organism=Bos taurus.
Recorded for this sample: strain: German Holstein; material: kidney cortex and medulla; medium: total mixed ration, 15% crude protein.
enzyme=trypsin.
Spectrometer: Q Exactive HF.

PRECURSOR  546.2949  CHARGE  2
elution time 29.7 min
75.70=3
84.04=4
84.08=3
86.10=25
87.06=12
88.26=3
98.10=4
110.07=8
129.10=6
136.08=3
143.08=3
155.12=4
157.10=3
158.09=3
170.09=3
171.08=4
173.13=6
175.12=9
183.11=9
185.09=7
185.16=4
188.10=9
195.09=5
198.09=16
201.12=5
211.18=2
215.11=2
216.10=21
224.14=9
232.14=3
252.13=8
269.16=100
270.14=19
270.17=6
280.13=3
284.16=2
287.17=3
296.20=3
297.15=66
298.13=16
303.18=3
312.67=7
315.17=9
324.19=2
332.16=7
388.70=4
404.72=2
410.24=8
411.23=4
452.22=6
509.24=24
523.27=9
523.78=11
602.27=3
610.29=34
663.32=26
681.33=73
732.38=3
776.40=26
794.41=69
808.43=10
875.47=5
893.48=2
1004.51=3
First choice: SPVPSPPASPR
P(correct): 90%
Elemental formula: C48H78N14O15 | Monoisotopic mass: 1090.5771 Da | Explained intensity: 6% | Bonds covered: 4 of 10 | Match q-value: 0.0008 | Source protein: Heat shock protein family A (Hsp70) member 12B (HSPA12B, A0A3Q1MFK9) | Location: 21-31 | Measured neutral mass: 1090.575 Da | Order not fixed by the main ion series: S1-P2, P4-S5, P6-P10
Peak annotations:
75.70=3 = n/a
84.04=4 = n/a
84.08=3 = n/a
86.10=25 = n/a
87.06=12 = n/a
88.26=3 = n/a
98.10=4 = n/a
110.07=8 = n/a
129.10=6 = n/a
136.08=3 = n/a
143.08=3 = n/a
155.12=4 = n/a
157.10=3 = a2+
158.09=3 = y1-NH3+
170.09=3 = n/a
171.08=4 = n/a
173.13=6 = n/a
175.12=9 = y1+
183.11=9 = n/a
185.09=7 = b2+
185.16=4 = n/a
188.10=9 = n/a
195.09=5 = n/a
198.09=16 = n/a
201.12=5 = n/a
211.18=2 = n/a
215.11=2 = n/a
216.10=21 = n/a
224.14=9 = n/a
232.14=3 = n/a
252.13=8 = n/a
269.16=100 = n/a
270.14=19 = n/a
270.17=6 = n/a
280.13=3 = n/a
284.16=2 = b3+
287.17=3 = n/a
296.20=3 = n/a
297.15=66 = n/a
298.13=16 = n/a
303.18=3 = n/a
312.67=7 = y6++
315.17=9 = n/a
324.19=2 = n/a
332.16=7 = n/a
388.70=4 = n/a
404.72=2 = y8++
410.24=8 = n/a
411.23=4 = n/a
452.22=6 = n/a
509.24=24 = n/a
523.27=9 = n/a
523.78=11 = n/a
602.27=3 = n/a
610.29=34 = n/a
663.32=26 = n/a
681.33=73 = n/a
732.38=3 = n/a
776.40=26 = n/a
794.41=69 = n/a
808.43=10 = y8+
875.47=5 = n/a
893.48=2 = n/a
1004.51=3 = n/a